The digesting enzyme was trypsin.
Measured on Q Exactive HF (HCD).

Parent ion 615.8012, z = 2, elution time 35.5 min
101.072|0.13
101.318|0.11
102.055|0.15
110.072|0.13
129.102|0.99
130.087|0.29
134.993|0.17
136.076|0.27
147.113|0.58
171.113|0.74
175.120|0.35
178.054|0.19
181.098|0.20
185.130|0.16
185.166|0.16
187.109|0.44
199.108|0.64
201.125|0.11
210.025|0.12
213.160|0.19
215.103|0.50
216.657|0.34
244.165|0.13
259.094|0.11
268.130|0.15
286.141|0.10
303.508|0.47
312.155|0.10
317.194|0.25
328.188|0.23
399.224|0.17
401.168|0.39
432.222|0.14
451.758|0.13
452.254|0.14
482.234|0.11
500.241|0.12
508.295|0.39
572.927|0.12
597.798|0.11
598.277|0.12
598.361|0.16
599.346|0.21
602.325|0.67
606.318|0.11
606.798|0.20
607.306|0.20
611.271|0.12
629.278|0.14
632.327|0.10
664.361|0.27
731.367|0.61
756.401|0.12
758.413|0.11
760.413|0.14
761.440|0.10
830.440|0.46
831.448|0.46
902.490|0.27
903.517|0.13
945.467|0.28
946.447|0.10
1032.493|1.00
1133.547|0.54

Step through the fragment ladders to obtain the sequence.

Precursor at m/z 615.8012 and 2+, hence neutral mass 1229.588 Da.

y ions: C-terminus first, starting mass water plus a proton (19.018):
y1 175.120: +156.102 = R
y3 317.194: +142.074 = a mass that would fit A + A
y4 432.222: +115.028 = D
y6 602.325: +170.103 = perhaps A + V, or G + L/I (order unknown)
y7 731.367: +129.042 = E
y8 830.440: +99.073 = V
y9 945.467: +115.027 = D
y10 1032.493: +87.026 = S
y11 1133.547: +101.054 = T
Taking the last y ion from MH+ leaves 97.05 = P

For the b series, read from the N-terminus and start from a proton (1.007):
b2 199.108: +198.101 = perhaps P + T (order unknown)
b3 286.141: +87.033 = S
b4 401.168: +115.027 = D
b5 500.241: +99.073 = V
b6 629.278: +129.037 = E

Result: PTSDVE(170.103 Da)D(142.074 Da)R, incomplete where a mass is shown.

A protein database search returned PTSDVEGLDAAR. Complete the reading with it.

GL accounts for the 170.103 gap (calc. 170.106).
AA accounts for the 142.074 gap (calc. 142.074).
The peptide's calculated mass is 1229.589 Da.

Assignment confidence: confident, 99%
Peak identities: immonium E = 102.06, a2 = 171.11, y1 = 175.12, b2-H2O = 181.10, int(DV-CO) = 187.11, b2 = 199.11, int(DV) = 215.10, b3-H2O = 268.13, b3 = 286.14, y3 = 317.19, int(VEGL) = 399.22, b4 = 401.17, y4 = 432.22, b5 = 500.24, y6 = 602.33, prec-H2O²⁺ = 606.80, b6-H2O = 611.27, b6 = 629.28, y7 = 731.37, y8 = 830.44, y8 iso1 = 831.45, y9 = 945.47, y10 = 1032.49, y11 = 1133.55